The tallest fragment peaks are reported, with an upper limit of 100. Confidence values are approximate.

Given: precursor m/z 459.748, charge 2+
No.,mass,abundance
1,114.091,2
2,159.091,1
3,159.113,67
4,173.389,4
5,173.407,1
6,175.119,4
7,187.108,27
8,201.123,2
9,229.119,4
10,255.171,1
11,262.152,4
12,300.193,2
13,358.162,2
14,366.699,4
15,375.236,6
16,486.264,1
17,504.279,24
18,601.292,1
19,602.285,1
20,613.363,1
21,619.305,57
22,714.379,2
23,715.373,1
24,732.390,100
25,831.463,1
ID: SVIDELSR, 0.99
Calculated mass: 917.4818 Da | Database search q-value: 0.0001 | Species: Ferrimicrobium acidiphilum
Identified fragments:
y6	732.390
a2	159.113
y5	619.305
b2	187.108
y4	504.279
y3	375.236
y6++	366.699
int ID	229.119
y2	262.152
y1	175.119
int IDE	358.162
y6-H2O	714.379
int LS	201.123
b3	300.193
y5-H2O	601.292
y5-NH3	602.285
y4-H2O	486.264
y7	831.463

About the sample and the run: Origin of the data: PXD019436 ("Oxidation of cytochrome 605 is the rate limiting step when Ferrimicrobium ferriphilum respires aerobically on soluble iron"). Sampled organism(s): Ferrimicrobium acidiphilum DSM 19497. Sample conditions: run type: fraction series; strain: DSM 19497; material: cells; fraction: basic reverse phase fraction 06. Digest: trypsin. Instrument = Orbitrap Fusion; fragmentation = HCD.